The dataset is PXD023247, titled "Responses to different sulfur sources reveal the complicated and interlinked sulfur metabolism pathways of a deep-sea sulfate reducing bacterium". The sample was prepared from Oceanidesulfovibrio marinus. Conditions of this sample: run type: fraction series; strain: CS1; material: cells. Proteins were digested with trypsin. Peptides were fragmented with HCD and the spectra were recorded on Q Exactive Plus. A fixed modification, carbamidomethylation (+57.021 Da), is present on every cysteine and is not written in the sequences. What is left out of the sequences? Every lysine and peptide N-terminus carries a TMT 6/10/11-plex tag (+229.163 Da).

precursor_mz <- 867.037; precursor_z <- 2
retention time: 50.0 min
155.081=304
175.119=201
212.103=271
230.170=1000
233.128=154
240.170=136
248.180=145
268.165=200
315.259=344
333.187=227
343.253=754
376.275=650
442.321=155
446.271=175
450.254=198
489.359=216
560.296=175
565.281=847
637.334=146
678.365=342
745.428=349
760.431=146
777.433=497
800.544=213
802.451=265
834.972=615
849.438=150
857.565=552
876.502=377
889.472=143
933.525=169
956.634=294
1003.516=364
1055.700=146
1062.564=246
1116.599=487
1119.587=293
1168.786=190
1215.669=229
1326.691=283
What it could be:
1) GYDIVVGPTILK (almost certain, 99%)
Elemental formula: C76[13C]8H139N15[15N]2O21
Share of listed intensity explained: 45%
Bond coverage: 8 of 11
Taxon: Oceanidesulfovibrio marinus
Stretches of unproven order: G1-Y2, P8-I10
Fragment assignments:
230.170: intact tag
376.275: y1
450.254: b2
489.359: y2
565.281: b3
678.365: b4
777.433: b5
800.544: y5
857.565: y6
876.502: b6
933.525: b7
956.634: y7
1055.700: y8
1168.786: y9